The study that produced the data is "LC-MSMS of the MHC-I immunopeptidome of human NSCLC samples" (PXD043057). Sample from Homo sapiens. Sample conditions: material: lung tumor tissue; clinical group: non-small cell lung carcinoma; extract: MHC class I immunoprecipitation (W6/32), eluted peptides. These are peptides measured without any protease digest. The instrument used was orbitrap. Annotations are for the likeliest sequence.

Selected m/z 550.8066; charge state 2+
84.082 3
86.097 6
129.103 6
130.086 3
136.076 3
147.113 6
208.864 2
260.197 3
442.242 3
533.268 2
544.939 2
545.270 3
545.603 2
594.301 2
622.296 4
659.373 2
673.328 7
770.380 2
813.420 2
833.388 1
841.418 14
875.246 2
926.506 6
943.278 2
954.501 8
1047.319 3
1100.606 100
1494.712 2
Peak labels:
imm. K-NH3: 84.08
imm. L/I: 86.10
y1-H2O+: 129.10
y1-NH3+: 130.09
y1+: 147.11
y2+: 260.20
b4+: 442.24
y7+: 659.37
b7+: 673.33
b8+: 770.38
a9+: 813.42
b9+: 841.42
a10+: 926.51
b10+: 954.50
precursor+: 1100.61
Best candidate: RLGDSSGPALK 99%
Modified residues: none | Elemental formula: C46H81N15O16 | Calculated monoisotopic mass: 1099.5986 Da | Explained intensity: 85% | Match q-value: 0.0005 | Protein match: Septin-9 (SEPTIN9, Q9UHD8) | Taxon: Homo sapiens | Neutral mass: 1099.599 Da